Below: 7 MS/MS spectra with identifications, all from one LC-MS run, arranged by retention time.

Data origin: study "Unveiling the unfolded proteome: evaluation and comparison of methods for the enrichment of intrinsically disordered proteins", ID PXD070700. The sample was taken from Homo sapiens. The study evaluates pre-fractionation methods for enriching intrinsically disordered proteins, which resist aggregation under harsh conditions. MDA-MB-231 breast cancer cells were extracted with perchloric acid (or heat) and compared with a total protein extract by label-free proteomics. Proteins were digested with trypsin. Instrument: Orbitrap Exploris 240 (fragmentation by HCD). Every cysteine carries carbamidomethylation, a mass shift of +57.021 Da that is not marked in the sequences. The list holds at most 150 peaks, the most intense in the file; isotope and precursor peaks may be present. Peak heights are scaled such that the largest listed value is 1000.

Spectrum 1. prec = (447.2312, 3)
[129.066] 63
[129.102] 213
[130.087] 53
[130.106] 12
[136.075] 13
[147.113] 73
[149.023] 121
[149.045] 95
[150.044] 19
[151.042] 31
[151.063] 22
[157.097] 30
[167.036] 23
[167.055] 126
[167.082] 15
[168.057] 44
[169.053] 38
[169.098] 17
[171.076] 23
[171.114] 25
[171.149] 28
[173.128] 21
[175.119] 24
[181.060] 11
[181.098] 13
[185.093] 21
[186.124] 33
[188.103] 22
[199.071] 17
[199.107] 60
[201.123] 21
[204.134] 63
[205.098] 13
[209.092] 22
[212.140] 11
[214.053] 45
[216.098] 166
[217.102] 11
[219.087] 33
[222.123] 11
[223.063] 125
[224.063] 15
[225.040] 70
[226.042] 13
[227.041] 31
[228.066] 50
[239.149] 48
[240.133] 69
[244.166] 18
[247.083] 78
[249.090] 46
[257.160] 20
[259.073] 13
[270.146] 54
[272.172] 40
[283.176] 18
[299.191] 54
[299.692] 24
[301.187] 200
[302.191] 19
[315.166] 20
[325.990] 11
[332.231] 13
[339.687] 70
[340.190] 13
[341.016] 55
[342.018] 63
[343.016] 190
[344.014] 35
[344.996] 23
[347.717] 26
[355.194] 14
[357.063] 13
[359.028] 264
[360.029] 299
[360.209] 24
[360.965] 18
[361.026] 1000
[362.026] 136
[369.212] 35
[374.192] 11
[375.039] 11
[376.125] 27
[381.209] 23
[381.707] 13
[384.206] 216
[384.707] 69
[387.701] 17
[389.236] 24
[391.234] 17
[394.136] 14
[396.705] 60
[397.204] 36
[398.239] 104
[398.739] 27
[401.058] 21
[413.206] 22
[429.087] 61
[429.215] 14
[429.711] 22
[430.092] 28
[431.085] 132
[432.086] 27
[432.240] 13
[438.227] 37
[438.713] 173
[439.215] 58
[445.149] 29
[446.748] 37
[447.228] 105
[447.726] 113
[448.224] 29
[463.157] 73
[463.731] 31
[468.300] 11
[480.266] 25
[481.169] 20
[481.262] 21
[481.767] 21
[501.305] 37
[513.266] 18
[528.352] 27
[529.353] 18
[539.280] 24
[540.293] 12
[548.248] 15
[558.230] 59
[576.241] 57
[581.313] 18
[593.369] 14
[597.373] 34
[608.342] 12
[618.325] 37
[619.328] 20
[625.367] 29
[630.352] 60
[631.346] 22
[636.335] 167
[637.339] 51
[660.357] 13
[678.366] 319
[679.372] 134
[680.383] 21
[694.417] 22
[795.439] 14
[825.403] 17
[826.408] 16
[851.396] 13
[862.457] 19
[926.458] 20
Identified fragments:
y1: 175.119
y2: 272.172
y4: 480.266
y5: 581.313
y6: 678.366
y6(2+): 339.687
y7: 825.403
y7(2+): 413.206
y8: 926.458
y8(2+): 463.731
y9(2+): 513.266
b2: 216.098
b3: 315.166
y6-18: 660.357
y7-64(2+): 381.209
y8-64: 862.457
y9-64(2+): 481.262
b2-17: 199.071
a2: 188.103
parent(3+): 447.228
b2 13C: 217.102
y6(2+) 13C: 340.190
y7-64(2+) 13C: 381.707
y9-64(2+) 13C: 481.767
y6 13C: 679.372
y7 13C: 826.408
Proposed sequence: TNVVTM[Oxidation]PTAHPR
Confidence: highly likely

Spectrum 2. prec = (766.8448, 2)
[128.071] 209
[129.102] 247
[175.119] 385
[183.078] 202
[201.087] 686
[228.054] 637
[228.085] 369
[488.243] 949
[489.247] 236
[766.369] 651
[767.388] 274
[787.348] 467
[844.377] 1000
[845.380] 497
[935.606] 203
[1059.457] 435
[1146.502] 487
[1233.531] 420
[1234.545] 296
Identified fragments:
y1: 175.119
y4: 488.243
y7: 787.348
y8: 844.377
y10: 1059.457
y11: 1146.502
y12: 1233.531
b2: 201.087
b2-18: 183.078
y4 13C: 489.247
y8 13C: 845.380
y12 13C: 1234.545
Proposed sequence: EAVSSSQGPSDPTDR
Confidence: almost certain

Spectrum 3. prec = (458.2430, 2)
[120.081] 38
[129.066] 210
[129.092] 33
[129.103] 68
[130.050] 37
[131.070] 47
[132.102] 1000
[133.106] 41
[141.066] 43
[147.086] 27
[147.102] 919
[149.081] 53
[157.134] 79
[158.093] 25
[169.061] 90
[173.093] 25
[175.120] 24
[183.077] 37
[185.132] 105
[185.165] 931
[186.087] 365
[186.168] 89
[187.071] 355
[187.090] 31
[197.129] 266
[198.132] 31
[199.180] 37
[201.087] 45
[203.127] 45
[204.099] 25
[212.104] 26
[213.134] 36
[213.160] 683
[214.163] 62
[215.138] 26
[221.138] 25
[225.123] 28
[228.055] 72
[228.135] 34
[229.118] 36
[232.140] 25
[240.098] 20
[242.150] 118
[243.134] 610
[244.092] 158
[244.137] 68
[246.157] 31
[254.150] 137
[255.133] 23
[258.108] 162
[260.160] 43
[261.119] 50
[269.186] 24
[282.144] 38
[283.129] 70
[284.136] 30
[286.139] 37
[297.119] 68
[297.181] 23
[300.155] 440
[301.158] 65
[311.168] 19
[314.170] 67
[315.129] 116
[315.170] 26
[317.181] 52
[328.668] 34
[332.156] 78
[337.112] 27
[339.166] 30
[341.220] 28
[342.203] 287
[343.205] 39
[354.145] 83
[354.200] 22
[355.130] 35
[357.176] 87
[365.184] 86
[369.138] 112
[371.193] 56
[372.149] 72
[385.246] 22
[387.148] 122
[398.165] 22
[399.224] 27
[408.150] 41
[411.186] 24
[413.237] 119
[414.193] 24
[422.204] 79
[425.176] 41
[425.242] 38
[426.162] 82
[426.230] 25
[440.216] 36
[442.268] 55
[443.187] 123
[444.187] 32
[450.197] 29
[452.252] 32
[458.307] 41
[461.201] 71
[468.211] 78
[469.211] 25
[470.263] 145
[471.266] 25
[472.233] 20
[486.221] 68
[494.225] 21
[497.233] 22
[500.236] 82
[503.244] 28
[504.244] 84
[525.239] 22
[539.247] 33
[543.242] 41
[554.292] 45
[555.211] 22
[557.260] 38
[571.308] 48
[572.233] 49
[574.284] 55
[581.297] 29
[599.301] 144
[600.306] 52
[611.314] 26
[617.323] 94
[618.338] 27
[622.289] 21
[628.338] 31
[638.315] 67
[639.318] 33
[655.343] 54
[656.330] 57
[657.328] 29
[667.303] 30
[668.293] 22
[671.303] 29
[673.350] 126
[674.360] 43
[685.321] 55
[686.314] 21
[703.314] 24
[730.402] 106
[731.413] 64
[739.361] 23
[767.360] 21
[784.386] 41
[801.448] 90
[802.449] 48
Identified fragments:
y1: 132.102
y2: 260.160
y3: 317.181
y5: 503.244
y6: 574.284
y7: 703.314
b2: 213.160
b3: 342.203
b4: 413.237
b5: 470.263
b6: 599.301
b7: 656.330
b8: 784.386
y2-18: 242.150
y2-17: 243.134
y3-17: 300.155
y5-17: 486.221
y6-17: 557.260
y7-18: 685.321
b5-18: 452.252
b6-18: 581.297
b7-18: 638.315
b8-17: 767.360
a2: 185.165
a4: 385.246
a5: 442.268
a6: 571.308
internal-AG: 129.066
internal-GQ-28: 158.093
internal-GE-18: 169.061
internal-EA-28: 173.093
internal-EA-18: 183.077
internal-GQ: 186.087
internal-GE: 187.071
internal-EA: 201.087
internal-EAG-18: 240.098
internal-GEG: 244.092
internal-EAG: 258.108
internal-EGQ-18: 297.119
internal-LEA: 314.170
internal-EGQ: 315.129
internal-LEAG: 371.193
internal-GEGQ: 372.149
internal-EAGE: 387.148
y1 13C: 133.106
a2 13C: 186.168
internal-GQ 13C: 187.090
b2 13C: 214.163
y2-17 13C: 244.137
y3-17 13C: 301.158
internal-LEA 13C: 315.170
b3 13C: 343.205
b5 13C: 471.266
b6 13C: 600.306
b7-18 13C: 639.318
b7 13C: 657.328
Proposed sequence: VLEAGEGQL
Confidence: almost certain

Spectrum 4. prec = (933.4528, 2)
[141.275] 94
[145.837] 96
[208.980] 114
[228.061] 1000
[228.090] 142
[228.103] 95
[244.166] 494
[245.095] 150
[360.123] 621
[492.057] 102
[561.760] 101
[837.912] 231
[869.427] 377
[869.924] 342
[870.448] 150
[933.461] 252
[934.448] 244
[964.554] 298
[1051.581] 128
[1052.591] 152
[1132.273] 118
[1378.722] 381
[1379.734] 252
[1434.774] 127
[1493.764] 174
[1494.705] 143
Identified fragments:
y2: 244.166
y10: 964.554
y11: 1051.581
y14: 1378.722
y15: 1493.764
y17(2+): 869.427
parent(2+): 933.461
internal-PM[Oxidation]D: 360.123
y17(2+) 13C: 869.924
y11 13C: 1052.591
y14 13C: 1379.734
Proposed sequence: GAPM[Oxidation]DPTESPAAPEAALPK
Confidence: highly likely

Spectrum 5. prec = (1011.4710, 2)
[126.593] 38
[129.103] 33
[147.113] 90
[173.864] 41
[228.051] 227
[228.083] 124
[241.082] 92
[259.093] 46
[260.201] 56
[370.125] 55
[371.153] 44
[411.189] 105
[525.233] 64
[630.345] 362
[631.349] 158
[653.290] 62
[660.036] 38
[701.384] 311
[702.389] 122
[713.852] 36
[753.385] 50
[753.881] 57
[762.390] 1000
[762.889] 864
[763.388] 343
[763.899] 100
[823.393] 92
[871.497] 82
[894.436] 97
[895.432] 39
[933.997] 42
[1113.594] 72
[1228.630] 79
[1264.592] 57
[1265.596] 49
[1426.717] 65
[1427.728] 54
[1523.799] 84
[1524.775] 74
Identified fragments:
y1: 147.113
y2: 260.201
y6: 630.345
y7: 701.384
y9: 871.497
y11: 1113.594
y12: 1228.630
y14: 1426.717
y15(2+): 762.390
b2: 241.082
b3: 370.125
y1-18: 129.103
y15-18(2+): 753.385
y15-17(2+): 753.881
internal-EE: 259.093
internal-PPTD: 411.189
internal-PPTDN: 525.233
internal-PPTDNQ: 653.290
y6 13C: 631.349
y7 13C: 702.389
y15(2+) 13C: 762.889
y15(2+) 13C2: 763.388
y14 13C: 1427.728
Proposed sequence: [Gln->pyro-Glu]-QEEEPPTDNQGIAPSGEIK
Confidence: almost certain

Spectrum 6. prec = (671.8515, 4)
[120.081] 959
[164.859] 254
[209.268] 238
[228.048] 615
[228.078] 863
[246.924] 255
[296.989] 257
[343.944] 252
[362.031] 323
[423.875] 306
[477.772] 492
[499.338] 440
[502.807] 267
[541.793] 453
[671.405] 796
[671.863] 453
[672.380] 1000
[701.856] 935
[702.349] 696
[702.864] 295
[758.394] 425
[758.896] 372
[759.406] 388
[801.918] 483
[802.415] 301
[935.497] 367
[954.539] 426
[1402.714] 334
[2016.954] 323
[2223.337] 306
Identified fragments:
y4: 499.338
y8: 954.539
y8(2+): 477.772
y12: 1402.714
y12(2+): 701.856
y13(2+): 758.394
y14(2+): 801.918
b10: 935.497
b11(2+): 541.793
imm(F): 120.081
y13(2+) 13C: 758.896
y14(2+) 13C: 802.415
Proposed sequence: VLRPPGGGSNFSLGFDEPTEQPVRK
Confidence: highly likely

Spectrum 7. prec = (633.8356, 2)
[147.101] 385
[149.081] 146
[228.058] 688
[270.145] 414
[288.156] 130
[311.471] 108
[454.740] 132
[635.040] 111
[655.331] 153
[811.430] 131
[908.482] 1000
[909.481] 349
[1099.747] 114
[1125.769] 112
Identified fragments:
y4: 655.331
y6: 811.430
y7: 908.482
y7(2+): 454.740
b3: 288.156
b3-18: 270.145
y7 13C: 909.481
Proposed sequence: SSLAPGVWFFR
Confidence: highly likely